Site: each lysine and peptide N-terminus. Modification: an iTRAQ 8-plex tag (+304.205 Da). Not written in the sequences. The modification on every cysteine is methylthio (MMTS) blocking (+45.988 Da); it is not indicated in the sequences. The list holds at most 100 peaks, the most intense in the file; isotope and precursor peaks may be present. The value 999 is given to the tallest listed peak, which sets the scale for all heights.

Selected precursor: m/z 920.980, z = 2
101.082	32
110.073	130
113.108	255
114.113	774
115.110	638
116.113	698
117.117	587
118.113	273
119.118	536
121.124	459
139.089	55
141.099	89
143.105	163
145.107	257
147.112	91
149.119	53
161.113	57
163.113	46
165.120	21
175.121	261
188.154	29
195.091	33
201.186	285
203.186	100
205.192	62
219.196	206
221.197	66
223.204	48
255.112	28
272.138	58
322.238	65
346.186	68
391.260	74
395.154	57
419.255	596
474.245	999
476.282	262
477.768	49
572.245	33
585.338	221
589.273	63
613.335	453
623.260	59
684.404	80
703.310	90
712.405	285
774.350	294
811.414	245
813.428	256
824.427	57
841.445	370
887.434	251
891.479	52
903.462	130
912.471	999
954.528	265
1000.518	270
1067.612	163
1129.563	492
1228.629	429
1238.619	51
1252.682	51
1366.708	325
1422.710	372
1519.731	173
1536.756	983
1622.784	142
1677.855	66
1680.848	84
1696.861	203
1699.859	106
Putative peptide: NGHVEIIANDQGNR [high]
Modified residues: only the fixed ones; Matched intensity: 68%; Cleavages seen: 12 of 13; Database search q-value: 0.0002; Order taken from the database: G12-N13
Annotation: 110.073 = immonium H, 113.108 = reporter, 114.113 = reporter, 115.110 = reporter, 116.113 = reporter, 117.117 = reporter, 118.113 = reporter, 119.118 = reporter, 175.121 = y1, 272.138 = y2-NH3, 346.186 = y3, 391.260 = a1, 419.255 = b1, 474.245 = y4, 476.282 = b2, 572.245 = y5-NH3, 585.338 = a3, 589.273 = y5, 613.335 = b3, 703.310 = y6, 712.405 = b4, 774.350 = y7, 824.427 = b5-NH3, 841.445 = b5, 887.434 = y8, 912.471 = prec-NH3++, 954.528 = b6, 1000.518 = y9, 1067.612 = b7, 1129.563 = y10, 1228.629 = y11, 1252.682 = b9, 1422.710 = y13

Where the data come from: Species listed for the study: Lupinus albus and Lupinus mutabilis. Experimental condition: material: embryonic axes; time: 96 h in vitro culture; medium: Heller medium. Proteins were cut into peptides with trypsin. The measurements were made on Q Exactive.